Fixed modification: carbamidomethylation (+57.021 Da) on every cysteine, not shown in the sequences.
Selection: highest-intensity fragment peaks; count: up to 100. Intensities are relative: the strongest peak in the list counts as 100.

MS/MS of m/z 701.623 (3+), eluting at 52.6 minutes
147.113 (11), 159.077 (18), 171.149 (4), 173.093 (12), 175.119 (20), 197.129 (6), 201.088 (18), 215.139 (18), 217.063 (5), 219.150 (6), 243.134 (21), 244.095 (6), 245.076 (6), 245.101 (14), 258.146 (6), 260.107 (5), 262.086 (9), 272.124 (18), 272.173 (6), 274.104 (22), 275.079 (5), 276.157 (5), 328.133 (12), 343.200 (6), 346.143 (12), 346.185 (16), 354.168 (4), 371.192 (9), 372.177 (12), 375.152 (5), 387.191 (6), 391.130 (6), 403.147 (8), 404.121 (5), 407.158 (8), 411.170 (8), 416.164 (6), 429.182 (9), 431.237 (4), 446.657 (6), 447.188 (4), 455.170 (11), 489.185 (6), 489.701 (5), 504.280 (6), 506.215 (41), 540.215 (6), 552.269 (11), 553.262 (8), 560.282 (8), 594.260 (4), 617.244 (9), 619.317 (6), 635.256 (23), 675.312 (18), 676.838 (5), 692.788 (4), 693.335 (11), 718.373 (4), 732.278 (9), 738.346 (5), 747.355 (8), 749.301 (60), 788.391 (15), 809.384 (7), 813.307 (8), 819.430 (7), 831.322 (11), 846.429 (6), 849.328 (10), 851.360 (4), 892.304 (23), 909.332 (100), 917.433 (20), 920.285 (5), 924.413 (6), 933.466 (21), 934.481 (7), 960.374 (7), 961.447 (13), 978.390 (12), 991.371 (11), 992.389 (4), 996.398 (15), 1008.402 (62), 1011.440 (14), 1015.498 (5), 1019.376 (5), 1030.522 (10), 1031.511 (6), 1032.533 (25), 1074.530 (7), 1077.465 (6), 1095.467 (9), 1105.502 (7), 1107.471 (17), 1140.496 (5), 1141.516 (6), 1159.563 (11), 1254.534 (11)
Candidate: SADEPM(ox)TTFVVCNECGNR (98%)
Modifications: oxidation on M6; Elemental formula: C83H131N25O33S3; Monoisotopic mass: 2101.8503 Da; Backbone bonds with an ion: 12 of 17; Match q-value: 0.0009; Protein's organism: Homo sapiens
What each peak is:
y7: 909.332
y8: 1008.402
y6: 749.301
y4: 506.215
y7-NH3: 892.304
y5: 635.256
b3: 274.104
y1: 175.119
b2: 159.077
y9: 1107.471
y3: 346.185
b9: 996.398
y4-NH3^2+: 245.101
internal-PM(ox)T: 346.143
internal-PM(ox)T-H2O: 328.133
b9-H2O: 978.390
y7^2+: 455.170
y8-NH3: 991.371
b8-H2O: 831.322
y10: 1254.534
b8: 849.328
y5-H2O: 617.244
b10: 1095.467
y6-NH3: 732.278
b4: 403.147
internal-DE: 245.076
b10-H2O: 1077.465
internal-NE: 244.095
y7-NH3^2+: 446.657
y4-NH3: 489.185
internal-CN: 275.079
internal-VC: 260.107
internal-CNE: 404.121
y6^2+: 375.152
internal-PM(ox)TT: 447.188
internal-PM(ox)TTF: 594.260

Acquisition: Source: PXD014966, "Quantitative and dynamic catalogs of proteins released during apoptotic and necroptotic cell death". Material from Homo sapiens was analysed. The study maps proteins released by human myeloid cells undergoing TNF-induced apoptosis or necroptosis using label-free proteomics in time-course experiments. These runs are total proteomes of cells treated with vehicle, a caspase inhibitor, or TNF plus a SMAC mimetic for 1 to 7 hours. Urea denaturation and sonication, DTT reduction, iodoacetamide alkylation, LysC/trypsin overnight digestion, C18 StageTip cleanup; label-free LC-MS/MS on Orbitrap instruments. Experimental condition: time: 7 h; method: label-free. Proteins were subjected to digestion with trypsin. Fragmented using HCD.